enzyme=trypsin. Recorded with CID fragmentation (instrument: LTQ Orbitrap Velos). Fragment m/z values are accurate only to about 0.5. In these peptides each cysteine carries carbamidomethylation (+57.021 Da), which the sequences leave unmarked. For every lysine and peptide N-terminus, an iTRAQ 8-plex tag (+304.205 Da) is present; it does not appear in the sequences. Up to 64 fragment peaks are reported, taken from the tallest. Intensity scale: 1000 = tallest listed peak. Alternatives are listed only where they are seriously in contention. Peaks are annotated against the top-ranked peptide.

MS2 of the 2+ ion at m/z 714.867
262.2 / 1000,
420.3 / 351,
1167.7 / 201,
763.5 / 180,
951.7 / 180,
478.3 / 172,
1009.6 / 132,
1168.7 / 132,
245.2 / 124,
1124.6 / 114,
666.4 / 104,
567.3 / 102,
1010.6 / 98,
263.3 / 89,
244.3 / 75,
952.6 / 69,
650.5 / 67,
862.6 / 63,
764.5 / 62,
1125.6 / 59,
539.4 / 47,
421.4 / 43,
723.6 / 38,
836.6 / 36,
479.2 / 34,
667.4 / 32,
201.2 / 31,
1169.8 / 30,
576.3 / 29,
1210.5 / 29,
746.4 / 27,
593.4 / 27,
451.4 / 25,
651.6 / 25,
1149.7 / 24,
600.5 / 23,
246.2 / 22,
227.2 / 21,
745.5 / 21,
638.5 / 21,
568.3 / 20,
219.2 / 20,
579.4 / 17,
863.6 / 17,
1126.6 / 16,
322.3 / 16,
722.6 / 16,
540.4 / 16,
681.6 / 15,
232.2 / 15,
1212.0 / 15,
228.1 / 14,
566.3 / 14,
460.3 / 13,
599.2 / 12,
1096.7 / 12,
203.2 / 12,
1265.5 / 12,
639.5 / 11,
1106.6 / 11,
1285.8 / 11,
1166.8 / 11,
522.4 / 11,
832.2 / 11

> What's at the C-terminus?
That is arginine (R).

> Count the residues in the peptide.
10 amino acid residues.

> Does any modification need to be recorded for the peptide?
No, there is none to report.

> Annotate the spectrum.
| m/z | ion |
|---|---|
| 262.2 | y2+ +SR |
| 478.3 | y4+ +TD |
| 593.4 | y5+ +D |
| 763.5 | y7+ +GL |
| 862.6 | y8+ +V |
| 1009.6 | y9+ +F |
| 420.3 | b1+ +D |
| 567.3 | b2+ +F |
| 666.4 | b3+ +V |
| 723.6 | b4+ +G |
| 836.6 | b5+ +L |
| 951.7 | b6+ +D |
| 1167.7 | b8+ +TD |
| 244.3 | y2-H2O+ |
| 245.2 | y2-NH3+ |
| 576.3 | y5-NH3+ |
| 745.5 | y7-H2O+ |
| 746.4 | y7-NH3+ |
| 1149.7 | b8-H2O+ |
| 539.4 | a2+ |
| 638.5 | a3+ |
| 421.4 | b1+ 13C |
| 479.2 | y4+ 13C |
| 568.3 | b2+ 13C |
| 667.4 | b3+ 13C |
| 764.5 | y7+ 13C |
| 863.6 | y8+ 13C |
| 952.6 | b6+ 13C |
| 1010.6 | y9+ 13C |
| 1168.7 | b8+ 13C |

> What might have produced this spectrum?
DFVGLDTDSR [99%]

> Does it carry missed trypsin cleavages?
Missed sites: 0.

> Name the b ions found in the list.
b1, b2, b3, b4, b5, b6 and b8.